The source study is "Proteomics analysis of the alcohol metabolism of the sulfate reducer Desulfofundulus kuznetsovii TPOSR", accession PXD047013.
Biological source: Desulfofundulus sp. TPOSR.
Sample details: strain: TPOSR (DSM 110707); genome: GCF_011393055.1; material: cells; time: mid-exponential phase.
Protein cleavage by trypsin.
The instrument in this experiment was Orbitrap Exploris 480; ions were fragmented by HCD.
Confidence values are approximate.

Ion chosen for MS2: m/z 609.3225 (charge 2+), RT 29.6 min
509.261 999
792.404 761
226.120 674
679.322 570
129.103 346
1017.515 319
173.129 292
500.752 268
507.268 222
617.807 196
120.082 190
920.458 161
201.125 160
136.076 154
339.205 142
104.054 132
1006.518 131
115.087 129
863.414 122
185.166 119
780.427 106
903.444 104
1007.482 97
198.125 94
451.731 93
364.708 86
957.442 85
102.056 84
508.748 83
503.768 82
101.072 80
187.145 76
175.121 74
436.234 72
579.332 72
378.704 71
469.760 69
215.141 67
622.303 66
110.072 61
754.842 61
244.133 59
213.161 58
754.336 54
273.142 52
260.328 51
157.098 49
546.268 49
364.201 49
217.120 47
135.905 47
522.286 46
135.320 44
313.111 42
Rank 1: SLPQIGDAFGGR 99%
Modified residues: none
Formula: C53H84N16O17
Monoisotopic mass: 1216.6200 Da
Precursor error: +8.5 ppm
Explained intensity: 64%
Cleavages seen: 8 of 11
Neutral mass: 1216.630 Da
Residues whose order the peaks leave open: S1-L2, F9-G11
Fragment ions: 101.072 imm Q, 120.082 imm F, 173.129 a2, 175.121 y1, 198.125 int. PQ-28, 201.125 b2, 226.120 int. PQ, 339.205 int. LPQ, 436.234 y4, 451.731 y9-18^2+, 500.752 y10-17^2+, 507.268 y5, 509.261 y10^2+, 522.286 b5-17, 622.303 y6, 679.322 y7, 792.404 y8, 903.444 y9-17, 920.458 y9, 1017.515 y10